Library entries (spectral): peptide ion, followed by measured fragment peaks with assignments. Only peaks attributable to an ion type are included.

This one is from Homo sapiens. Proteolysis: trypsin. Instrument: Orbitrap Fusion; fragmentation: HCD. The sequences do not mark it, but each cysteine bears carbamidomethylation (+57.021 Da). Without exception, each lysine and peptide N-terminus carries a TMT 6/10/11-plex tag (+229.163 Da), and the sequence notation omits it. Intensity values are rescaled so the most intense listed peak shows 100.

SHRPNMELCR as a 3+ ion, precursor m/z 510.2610
112.087;19 (Imm-R-NH3)
133.043;18 (Imm-C(cam))
158.093;16 (y1-NH3)
175.119;50 (y1)
212.103;12 (PN internal)
230.170;21 (whole tag)
297.172;50 (b3-NH3^2)
305.685;27 (b3^2)
317.202;12 (b1)
318.123;18 (y2-NH3)
402.720;23 (b5-NH3^2)
448.234;34 (y3)
454.260;13 (b2)
460.211;22 (y7^2)
504.257;14 (p-H2O^3)
504.588;53 (p-NH3^3)
541.275;100 (b7^2)
577.277;25 (y4)
593.337;47 (b3-NH3)
597.818;57 (b8^2)
606.786;12 (y9^2)
677.830;27 (b9^2)
708.318;27 (y5)
822.361;22 (y6)
919.415;78 (y7)
Match confidence: firm, 99%

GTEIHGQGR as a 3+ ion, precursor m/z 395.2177
102.055;6 (Imm-E)
110.071;100 (Imm-H)
112.087;6 (Imm-R-NH3)
158.092;7 (y1-NH3)
175.119;22 (y1)
186.087;7 (GQ internal)
195.087;6 (HG internal)
215.114;7 (y2-NH3)
230.170;18 (whole tag)
232.140;6 (y2)
277.643;30 (y5^2)
287.191;5 (b1)
360.199;7 (y3)
360.244;9 (a2)
388.238;19 (b2)
400.193;7 (y4-NH3)
417.220;83 (y4)
489.287;35 (a3)
499.269;4 (b3-H2O)
517.281;98 (b3)
554.279;34 (y5)
602.371;17 (a4)
630.366;24 (b4)
Match confidence: firm, 99%

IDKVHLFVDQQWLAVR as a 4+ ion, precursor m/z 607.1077
110.071;34 (Imm-H)
120.081;66 (Imm-F)
159.092;62 (Imm-W)
175.118;18 (y1)
230.170;62 (whole tag)
345.224;31 (y3)
351.227;57 (b5^3)
388.921;36 (b6^3)
457.807;55 (b4^2)
458.309;72 (y4)
509.308;29 (b9^3)
526.336;100 (b5^2)
582.880;56 (b6^2)
644.389;59 (y5)
656.412;40 (b7^2)
705.946;24 (b8^2)
763.466;38 (b9^2)
772.445;29 (y6)
827.495;34 (b10^2)
883.480;18 (y7-NH3)
1015.526;32 (y8)
1114.598;23 (y9)
Match confidence: firm, 99%

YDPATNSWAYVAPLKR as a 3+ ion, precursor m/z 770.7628
136.076;19 (Imm-Y)
159.092;39 (Imm-W)
175.119;18 (y1)
230.170;57 (whole tag)
365.238;11 (a1)
393.233;13 (b1)
407.279;11 (y5^2)
508.260;98 (b2)
538.346;11 (y7^2)
676.350;15 (b4)
725.487;18 (y4-NH3)
742.515;36 (y4)
764.754;11 (p-H2O^3)
765.086;20 (p-NH3^3)
796.524;12 (y5-NH3)
813.553;40 (y5)
891.442;11 (b6)
902.010;100 (y14^2)
912.620;29 (y6)
978.474;40 (b7)
1075.684;37 (y7)
1146.721;29 (y8)
1235.590;14 (b9)
Match confidence: firm, 99%